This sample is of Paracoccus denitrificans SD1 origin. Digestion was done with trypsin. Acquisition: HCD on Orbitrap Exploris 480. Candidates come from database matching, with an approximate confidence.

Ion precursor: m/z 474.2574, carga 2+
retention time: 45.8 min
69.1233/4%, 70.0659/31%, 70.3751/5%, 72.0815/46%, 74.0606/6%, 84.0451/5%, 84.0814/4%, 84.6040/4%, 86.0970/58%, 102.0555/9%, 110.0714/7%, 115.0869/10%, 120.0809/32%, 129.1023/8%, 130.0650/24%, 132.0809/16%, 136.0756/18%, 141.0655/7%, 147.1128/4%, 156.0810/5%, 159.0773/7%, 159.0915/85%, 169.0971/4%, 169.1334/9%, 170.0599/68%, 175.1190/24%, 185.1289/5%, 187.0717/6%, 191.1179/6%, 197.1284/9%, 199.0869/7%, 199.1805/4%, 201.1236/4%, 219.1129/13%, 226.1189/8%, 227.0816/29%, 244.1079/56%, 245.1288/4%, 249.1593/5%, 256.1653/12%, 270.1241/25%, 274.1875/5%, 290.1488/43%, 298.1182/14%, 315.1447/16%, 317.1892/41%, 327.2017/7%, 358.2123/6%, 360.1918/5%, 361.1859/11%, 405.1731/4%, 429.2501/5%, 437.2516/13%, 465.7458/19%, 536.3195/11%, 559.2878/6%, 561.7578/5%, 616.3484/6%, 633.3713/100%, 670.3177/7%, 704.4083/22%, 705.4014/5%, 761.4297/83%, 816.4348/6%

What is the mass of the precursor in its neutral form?
Mass (neutral) 946.500 Da, computed as (m/z − 1.00728) × 2.

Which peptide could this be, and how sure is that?
WGAPVYVR
Posterior probability: 99%

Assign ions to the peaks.
70.0659 = imm. P; 72.0815 = imm. V; 136.0756 = imm. Y; 159.0915 = imm. W; 169.0971 = int AP; 169.1334 = int PV-CO; 175.1190 = y1; 197.1284 = int PV; 226.1189 = int GAP; 244.1079 = b2; 274.1875 = y2; 315.1447 = b3; 317.1892 = y5 2+; 360.1918 = int PVY; 437.2516 = y3; 465.7458 = precursor-NH3 2+; 536.3195 = y4; 616.3484 = y5-NH3; 633.3713 = y5; 704.4083 = y6; 761.4297 = y7

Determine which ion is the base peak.
The peak at m/z 633.3713 belongs to y5, i.e. the last 5 residues (PVYVR), charge 1+.

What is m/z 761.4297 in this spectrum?
mz=761.4297; ion=y7; description=the last 7 residues (GAPVYVR), charge 1+

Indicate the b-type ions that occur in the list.
b2 and b3.